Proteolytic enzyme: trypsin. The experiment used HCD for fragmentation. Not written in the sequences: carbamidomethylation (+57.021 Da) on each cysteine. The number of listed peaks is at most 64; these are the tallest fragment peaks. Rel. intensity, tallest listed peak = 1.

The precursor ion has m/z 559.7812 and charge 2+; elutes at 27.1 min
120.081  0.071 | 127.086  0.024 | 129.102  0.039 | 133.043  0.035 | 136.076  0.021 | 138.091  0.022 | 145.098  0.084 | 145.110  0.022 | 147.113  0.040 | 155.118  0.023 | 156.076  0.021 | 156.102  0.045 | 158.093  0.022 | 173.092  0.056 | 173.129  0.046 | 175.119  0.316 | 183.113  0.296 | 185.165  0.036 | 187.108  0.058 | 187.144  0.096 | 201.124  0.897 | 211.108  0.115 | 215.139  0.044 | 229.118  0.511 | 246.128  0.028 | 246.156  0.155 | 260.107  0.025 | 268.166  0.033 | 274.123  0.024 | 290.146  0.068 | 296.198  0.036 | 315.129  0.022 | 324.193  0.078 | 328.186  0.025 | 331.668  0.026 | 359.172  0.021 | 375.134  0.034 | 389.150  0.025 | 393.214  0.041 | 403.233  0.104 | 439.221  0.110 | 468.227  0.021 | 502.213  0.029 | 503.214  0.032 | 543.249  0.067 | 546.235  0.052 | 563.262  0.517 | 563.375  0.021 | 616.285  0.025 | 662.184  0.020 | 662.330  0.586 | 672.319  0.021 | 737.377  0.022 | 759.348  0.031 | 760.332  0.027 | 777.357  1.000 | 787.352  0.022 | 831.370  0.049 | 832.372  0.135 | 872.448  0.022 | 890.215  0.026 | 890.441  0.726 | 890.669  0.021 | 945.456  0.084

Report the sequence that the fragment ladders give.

The neutral mass calculated from the precursor m/z 559.7812 and charge 2+ is 1117.548 Da.

y series, read from the C-terminus, starting from water plus a proton (19.018):
y1 175.119: +156.101 = R
y2 290.146: +115.027 = D
y3 403.233: +113.087 = L/I
y4 563.262: +160.029 = C(+57.02)
y5 662.330: +99.068 = V
y6 777.357: +115.027 = D
y7 890.441: +113.084 = L/I
From the end of the y ladder to the whole peptide (MH+): 228.11 = tentatively D + L/I, or E + V, order unknown

The steps fix [228.11]LDVCLDR, where a mass stands for residues that they leave open. Each L may be isoleucine.

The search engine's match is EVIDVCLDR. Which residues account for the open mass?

EV accounts for the 228.11 gap (calc. 228.111).
The whole peptide comes to 1117.544 Da, against 1117.548 measured.

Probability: 0.99
Ions assigned: 175.119 (y(1)), 290.146 (y(2)), 403.233 (y(3)), 563.262 (y(4)), 662.330 (y(5)), 331.668 (y(5)^2), 777.357 (y(6)), 890.441 (y(7)), 229.118 (b(2)), 158.093 (y(1)-17), 546.235 (y(4)-17), 759.348 (y(6)-18), 760.332 (y(6)-17), 211.108 (b(2)-18), 324.193 (b(3)-18), 439.221 (b(4)-18), 201.124 (a(2)), 246.128 (int. CL-28), 260.107 (int. VC), 274.123 (int. CL), 328.186 (int. VID), 375.134 (int. DVC), 389.150 (int. CLD), 133.043 (Imm-C(cam))